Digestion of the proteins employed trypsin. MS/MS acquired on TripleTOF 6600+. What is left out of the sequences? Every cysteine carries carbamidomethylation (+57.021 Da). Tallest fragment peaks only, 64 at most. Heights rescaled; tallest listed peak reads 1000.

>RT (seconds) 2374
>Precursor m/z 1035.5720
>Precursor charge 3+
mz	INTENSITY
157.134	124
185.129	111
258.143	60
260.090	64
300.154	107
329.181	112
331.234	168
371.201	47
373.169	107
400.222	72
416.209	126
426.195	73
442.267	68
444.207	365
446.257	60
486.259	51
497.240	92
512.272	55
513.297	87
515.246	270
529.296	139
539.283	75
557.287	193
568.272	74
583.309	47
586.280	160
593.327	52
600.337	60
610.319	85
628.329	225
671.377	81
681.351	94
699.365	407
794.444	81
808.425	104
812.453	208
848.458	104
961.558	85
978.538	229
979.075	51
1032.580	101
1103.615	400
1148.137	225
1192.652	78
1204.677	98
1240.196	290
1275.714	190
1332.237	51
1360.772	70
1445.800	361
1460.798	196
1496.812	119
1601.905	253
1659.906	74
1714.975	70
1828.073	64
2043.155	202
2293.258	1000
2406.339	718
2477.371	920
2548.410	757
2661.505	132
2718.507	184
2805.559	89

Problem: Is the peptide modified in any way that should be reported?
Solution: No, none to report.

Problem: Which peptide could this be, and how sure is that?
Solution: IADSGLAALSYSQLLRPGVTLGLGASFDALK (prob. 99%)

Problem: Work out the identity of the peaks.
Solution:
157.134	a2
185.129	b2
258.143	SGL internal
300.154	b3
329.181	SQL internal
331.234	y3
373.169	DSGL internal
426.195	b5-H2O
442.267	SQLL internal
444.207	b5
446.257	y4
529.296	a6
539.283	b6-H2O
557.287	b6
593.327	y5
600.337	a7
610.319	b7-H2O
628.329	b7
671.377	a8
681.351	b8-H2O
699.365	b8
794.444	b9-H2O
808.425	y8
812.453	b9
978.538	y10
1103.615	y21 2+
1192.652	y12
1204.677	b25-NH3 2+
1445.800	y15
1460.798	y29 2+
1601.905	y16
1659.906	b16
1714.975	y17
1828.073	y18
2043.155	y20
2293.258	y22
2406.339	y23
2477.371	y24
2548.410	y25
2661.505	y26
2718.507	y27
2805.559	y28

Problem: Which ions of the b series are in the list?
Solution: b2, b3, b5, b6, b7, b8, b9 and b16.

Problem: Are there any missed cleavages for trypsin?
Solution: Zero missed sites.

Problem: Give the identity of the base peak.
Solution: m/z 2293.258 represents y22, namely the last 22 residues (SYSQLLRPGVTLGLGASFDALK), charge 1+.